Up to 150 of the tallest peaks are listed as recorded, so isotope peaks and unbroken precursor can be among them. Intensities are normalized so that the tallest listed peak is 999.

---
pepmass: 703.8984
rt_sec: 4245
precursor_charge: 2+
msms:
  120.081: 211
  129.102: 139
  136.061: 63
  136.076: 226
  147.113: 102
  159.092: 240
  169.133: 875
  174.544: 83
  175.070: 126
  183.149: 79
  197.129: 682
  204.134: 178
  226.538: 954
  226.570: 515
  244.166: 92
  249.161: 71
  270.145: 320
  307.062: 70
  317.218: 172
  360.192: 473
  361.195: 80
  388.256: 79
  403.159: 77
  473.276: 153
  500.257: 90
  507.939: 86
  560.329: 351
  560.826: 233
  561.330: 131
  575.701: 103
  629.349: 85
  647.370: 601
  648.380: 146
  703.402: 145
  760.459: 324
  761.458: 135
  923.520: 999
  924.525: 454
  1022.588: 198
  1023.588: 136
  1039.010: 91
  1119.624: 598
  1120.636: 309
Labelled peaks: y1 +K at 147.113; y2 +G at 204.134; y3 +L at 317.218; y4 +A at 388.256; y7 +SAT at 647.370; y8 +I at 760.459; y9 +Y at 923.520; y10 +V at 1022.588; b2 +SS at 175.070; y1-H2O at 129.102; b3-H2O at 270.145; int(PV-CO) at 169.133; int(PV) at 197.129; int(PVY) at 360.192; int(LPVY) at 473.276; Imm-Y at 136.076; int(PVY) M+1 at 361.195; y8 M+1 at 761.458; y9 M+1 at 924.525; y10 M+1 at 1023.588
Best candidate: SSLPVYISATALGK
How sure: 0.99
Other possibilities: n/a
Mods: none | Matched intensity: 57% | Backbone bonds with an ion: 9 of 13 | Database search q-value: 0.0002 | Precursor neutral mass: 1405.782 Da | Order not shown by the fragments: L3-P4, S8-T10

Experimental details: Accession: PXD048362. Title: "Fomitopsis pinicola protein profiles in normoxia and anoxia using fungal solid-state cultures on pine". Species: Fomitopsis pinicola. Digest: trypsin. Instrument = Orbitrap Exploris 480.